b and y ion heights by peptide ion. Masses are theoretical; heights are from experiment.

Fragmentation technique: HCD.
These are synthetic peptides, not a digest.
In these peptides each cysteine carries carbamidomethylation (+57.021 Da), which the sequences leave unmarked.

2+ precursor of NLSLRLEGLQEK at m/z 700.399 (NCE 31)
• 147.113: 60 [y1]
• 228.134: 42 [b2]
• 276.155: 80 [y2]
• 315.166: 14 [b3]
• 404.214: 41 [y3]
• 428.250: 5 [b4]
• 442.253: 4 [b8(2+)]
• 498.795: 6 [b9(2+)]
• 517.298: 48 [y4]
• 574.320: 35 [y5]
• 584.352: 16 [b5]
• 586.835: 39 [y10(2+)]
• 643.377: 41 [y11(2+)]
• 697.436: 15 [b6]
• 703.362: 8 [y6]
• 816.446: 7 [y7]
• 826.478: 58 [b7]
• 883.500: 42 [b8]
• 972.547: 7 [y8]
• 996.584: 100 [b9]
• 1085.631: 13 [y9]
• 1124.642: 97 [b10]
• 1172.663: 67 [y10]
• 1253.685: 80 [b11]

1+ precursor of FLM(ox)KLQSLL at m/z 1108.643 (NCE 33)
• 261.160: 32 [b2]
• 408.195: 81 [b3]
• 536.290: 58 [b4]
• 649.374: 100 [b5]
• 701.456: 26 [y6]
• 777.433: 57 [b6]
• 848.491: 11 [y7]
• 864.465: 40 [b7]
• 977.549: 44 [b8]

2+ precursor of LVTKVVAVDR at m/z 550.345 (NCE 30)
• 175.119: 26 [y1]
• 213.160: 36 [b2]
• 290.146: 4 [y2]
• 314.207: 13 [b3]
• 389.214: 7 [y3]
• 393.745: 20 [y7(2+)]
• 442.302: 9 [b4]
• 444.269: 84 [y8(2+)]
• 460.251: 29 [y4]
• 493.803: 21 [y9(2+)]
• 541.371: 28 [b5]
• 559.320: 84 [y5]
• 640.439: 6 [b6]
• 658.388: 100 [y6]
• 711.476: 3 [b7]
• 786.483: 29 [y7]
• 810.545: 2 [b8]
• 887.531: 72 [y8]
• 925.572: 3 [b9]
• 986.599: 1 [y9]

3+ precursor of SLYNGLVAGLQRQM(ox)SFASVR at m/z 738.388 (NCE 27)
• 175.119: 3 [y1]
• 201.123: 31 [b2]
• 364.187: 9 [b3]
• 478.230: 3 [b4]
• 549.280: 6 [y9(2+)]
• 613.309: 12 [y10(2+)]
• 648.335: 12 [b6]
• 666.357: 19 [y6]
• 669.851: 6 [y11(2+)]
• 698.362: 50 [y12(2+)]
• 733.880: 100 [y13(2+)]
• 747.404: 6 [b7]
• 783.414: 91 [y14(2+)]
• 839.956: 22 [y15(2+)]
• 868.467: 59 [y16(2+)]
• 925.489: 62 [y17(2+)]
• 926.972: 12 [b17(2+)]
• 941.451: 3 [y8]
• 1007.020: 66 [y18(2+)]

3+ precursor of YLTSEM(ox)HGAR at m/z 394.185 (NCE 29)
• 175.119: 23 [y1]
• 220.622: 14 [y4(2+)]
• 246.156: 9 [y2]
• 277.155: 17 [b2]
• 294.140: 23 [y5(2+)]
• 303.178: 69 [y3]
• 358.661: 16 [y6(2+)]
• 402.177: 77 [y7(2+)]
• 440.236: 69 [y4]
• 452.701: 100 [y8(2+)]
• 509.243: 12 [y9(2+)]
• 587.272: 28 [y5]
• 716.314: 29 [y6]
• 803.346: 28 [y7]
• 904.394: 7 [y8]